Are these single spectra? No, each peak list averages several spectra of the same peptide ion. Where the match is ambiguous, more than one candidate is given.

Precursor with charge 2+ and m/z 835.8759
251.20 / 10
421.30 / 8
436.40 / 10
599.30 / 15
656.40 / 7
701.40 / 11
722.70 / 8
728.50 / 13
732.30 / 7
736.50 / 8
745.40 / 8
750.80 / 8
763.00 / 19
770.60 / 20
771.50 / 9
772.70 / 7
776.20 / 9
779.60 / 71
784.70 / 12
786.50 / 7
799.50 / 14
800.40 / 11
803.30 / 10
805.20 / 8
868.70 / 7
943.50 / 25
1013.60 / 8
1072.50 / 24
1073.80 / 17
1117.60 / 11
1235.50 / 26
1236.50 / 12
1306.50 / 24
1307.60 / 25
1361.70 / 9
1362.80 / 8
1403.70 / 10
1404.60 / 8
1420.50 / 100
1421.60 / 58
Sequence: IHNAYENQFDEYK
Match probability: 99%
Close rivals: none
Mods: none
Chemical formula: C75H103N19O25
Protein: Histone acetyltransferase type B catalytic subunit (hat1, Q9UTM7)
Stretches of unproven order: N7-Q8, D10-E11
Identified fragments:
- 701.40: y5
- 943.50: y7
- 1072.50: y8
- 1235.50: y9
- 1306.50: y10
- 1420.50: y11
- 779.60: y12²⁺
- 251.20: b2
- 436.40: b4
- 599.30: b5
- 728.50: b6
- 1117.60: b9
- 1361.70: b11
- 763.00: b12²⁺
- 421.30: y3-H2O
- 1403.70: y11-NH3
- 770.60: y12-H2O²⁺
- 1236.50: y9 M+1
- 1362.80: b11 M+1
- 1404.60: y11-NH3 M+1
- 1421.60: y11 M+1

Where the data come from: The sample is from Schizosaccharomyces pombe. The peptide ions were fragmented by CID. Expect fragment mass errors of up to 0.5 m/z.